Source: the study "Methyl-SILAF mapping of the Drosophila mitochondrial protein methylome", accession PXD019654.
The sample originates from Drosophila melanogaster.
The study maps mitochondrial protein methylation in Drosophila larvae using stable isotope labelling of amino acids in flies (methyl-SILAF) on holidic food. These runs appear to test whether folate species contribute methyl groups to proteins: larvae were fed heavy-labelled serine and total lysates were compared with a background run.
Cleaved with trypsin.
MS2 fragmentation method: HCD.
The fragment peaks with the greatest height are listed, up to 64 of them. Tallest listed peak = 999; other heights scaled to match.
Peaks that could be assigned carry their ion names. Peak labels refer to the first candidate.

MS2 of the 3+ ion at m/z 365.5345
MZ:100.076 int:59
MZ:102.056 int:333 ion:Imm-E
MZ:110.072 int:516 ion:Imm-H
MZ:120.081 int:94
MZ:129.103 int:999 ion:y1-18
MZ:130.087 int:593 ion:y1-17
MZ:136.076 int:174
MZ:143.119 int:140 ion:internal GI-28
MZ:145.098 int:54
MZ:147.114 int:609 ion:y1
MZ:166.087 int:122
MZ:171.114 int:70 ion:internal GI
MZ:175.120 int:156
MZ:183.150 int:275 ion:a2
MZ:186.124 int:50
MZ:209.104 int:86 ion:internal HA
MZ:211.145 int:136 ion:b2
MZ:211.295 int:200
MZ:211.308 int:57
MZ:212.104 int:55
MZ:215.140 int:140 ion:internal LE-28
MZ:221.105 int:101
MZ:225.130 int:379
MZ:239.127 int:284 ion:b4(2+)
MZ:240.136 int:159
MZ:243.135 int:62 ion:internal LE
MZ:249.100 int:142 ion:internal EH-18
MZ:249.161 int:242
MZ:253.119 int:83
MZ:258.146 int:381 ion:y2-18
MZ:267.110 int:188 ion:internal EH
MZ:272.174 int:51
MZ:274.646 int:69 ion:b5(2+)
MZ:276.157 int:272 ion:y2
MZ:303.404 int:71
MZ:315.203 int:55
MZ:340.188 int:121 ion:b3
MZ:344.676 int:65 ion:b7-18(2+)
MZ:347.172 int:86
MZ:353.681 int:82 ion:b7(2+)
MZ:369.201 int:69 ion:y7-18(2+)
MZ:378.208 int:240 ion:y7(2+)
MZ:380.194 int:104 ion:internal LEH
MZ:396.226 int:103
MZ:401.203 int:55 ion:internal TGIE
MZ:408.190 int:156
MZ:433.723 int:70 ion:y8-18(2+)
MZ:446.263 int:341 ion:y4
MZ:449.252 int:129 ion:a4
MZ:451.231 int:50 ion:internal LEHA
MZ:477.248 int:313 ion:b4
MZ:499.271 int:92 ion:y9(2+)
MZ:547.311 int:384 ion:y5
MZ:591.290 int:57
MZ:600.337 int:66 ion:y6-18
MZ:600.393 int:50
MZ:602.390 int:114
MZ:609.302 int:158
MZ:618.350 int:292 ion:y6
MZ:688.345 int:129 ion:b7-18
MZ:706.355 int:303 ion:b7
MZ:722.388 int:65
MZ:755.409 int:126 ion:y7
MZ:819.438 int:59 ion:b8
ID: PLEHATGIEK (99%)
Monoisotopic mass: 1093.5768 Da; Intensity explained: 74%; Protein match: RH49324p (COX5B, Q86NN8); Location: 66-75; Species: Drosophila melanogaster; Precursor neutral mass: 1093.582 Da; Termini: one end was not made by the enzyme; Order taken from the database: none